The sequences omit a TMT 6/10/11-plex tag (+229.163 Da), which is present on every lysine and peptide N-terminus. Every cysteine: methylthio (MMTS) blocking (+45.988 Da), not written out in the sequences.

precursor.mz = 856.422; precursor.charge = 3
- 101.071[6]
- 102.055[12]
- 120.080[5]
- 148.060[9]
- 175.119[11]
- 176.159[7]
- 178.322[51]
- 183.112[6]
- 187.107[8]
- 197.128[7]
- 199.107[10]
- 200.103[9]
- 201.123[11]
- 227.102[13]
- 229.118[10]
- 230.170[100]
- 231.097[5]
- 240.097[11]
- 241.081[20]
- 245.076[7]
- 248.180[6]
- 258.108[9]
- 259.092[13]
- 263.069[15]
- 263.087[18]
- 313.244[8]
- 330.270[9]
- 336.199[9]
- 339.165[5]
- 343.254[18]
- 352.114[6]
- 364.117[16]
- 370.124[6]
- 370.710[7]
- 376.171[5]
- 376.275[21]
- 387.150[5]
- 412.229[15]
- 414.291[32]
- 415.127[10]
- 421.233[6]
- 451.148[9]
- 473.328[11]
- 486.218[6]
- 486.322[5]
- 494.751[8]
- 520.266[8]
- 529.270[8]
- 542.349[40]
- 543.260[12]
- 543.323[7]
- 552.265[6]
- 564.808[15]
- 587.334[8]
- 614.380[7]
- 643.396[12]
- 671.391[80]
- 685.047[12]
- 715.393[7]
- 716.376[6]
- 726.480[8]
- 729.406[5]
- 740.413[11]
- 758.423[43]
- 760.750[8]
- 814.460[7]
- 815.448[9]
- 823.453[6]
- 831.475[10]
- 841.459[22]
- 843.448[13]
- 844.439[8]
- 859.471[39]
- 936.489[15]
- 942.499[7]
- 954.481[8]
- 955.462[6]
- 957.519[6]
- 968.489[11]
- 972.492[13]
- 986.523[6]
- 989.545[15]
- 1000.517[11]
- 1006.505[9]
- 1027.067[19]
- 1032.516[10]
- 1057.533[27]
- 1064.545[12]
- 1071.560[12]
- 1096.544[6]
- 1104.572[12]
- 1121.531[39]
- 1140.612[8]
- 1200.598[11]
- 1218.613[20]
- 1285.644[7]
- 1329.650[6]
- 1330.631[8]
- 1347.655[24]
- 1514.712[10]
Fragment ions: 148.060 [y1], 263.087 [y2], 376.171 [y3], 989.545 [y6], 1104.572 [y7], 1218.613 [y8], 1347.655 [y9], 343.254 [b1], 414.291 [b2], 542.349 [b3], 671.391 [b4], 758.423 [b5], 859.471 [b6], 1006.505 [b7], 1121.531 [b8], 968.489 [b13^2], 1032.516 [b14^2], 1096.544 [b15^2], 245.076 [y2-H2O], 486.218 [y4-H2O], 1200.598 [y8-H2O], 1329.650 [y9-H2O], 1330.631 [y9-NH3], 740.413 [b5-H2O], 841.459 [b6-H2O], 1057.533 [b8-CH4SO], 1285.644 [b10-CH4SO], 1514.712 [b12-CH4SO], 643.396 [a4], 831.475 [a6], 364.117 [int. TM(ox)D], 451.148 [int. STM(ox)D], 587.334 [int. NDK], 614.380 [int. KQQ], 715.393 [int. NDKQ], 716.376 [int. ENDK], 729.406 [int. DKQQ], 101.071 [Imm-Q], 102.055 [Imm-E], 230.170 [tag ion]
Assignment: LAQESTM(ox)DVENDKQQLDE
Certainty: firm
Share of listed intensity explained: 55%; Bonds covered: 17 of 17; Cleavage: one end was not made by the enzyme

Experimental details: The sample under study is from Mus musculus. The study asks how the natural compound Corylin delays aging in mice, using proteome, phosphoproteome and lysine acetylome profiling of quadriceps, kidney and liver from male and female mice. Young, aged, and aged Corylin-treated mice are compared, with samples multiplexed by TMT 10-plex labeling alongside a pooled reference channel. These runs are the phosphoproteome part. Conditions of this sample: strain: C57BL/6J; material: quadriceps muscle; extract: TiO2 phosphopeptide enrichment (acetyl-lysine flow-through); sex: female; mixed groups: young, aged, aged + Corylin, pooled reference. The proteins had been digested by trypsin. Note that the instrument was Orbitrap Fusion Lumos.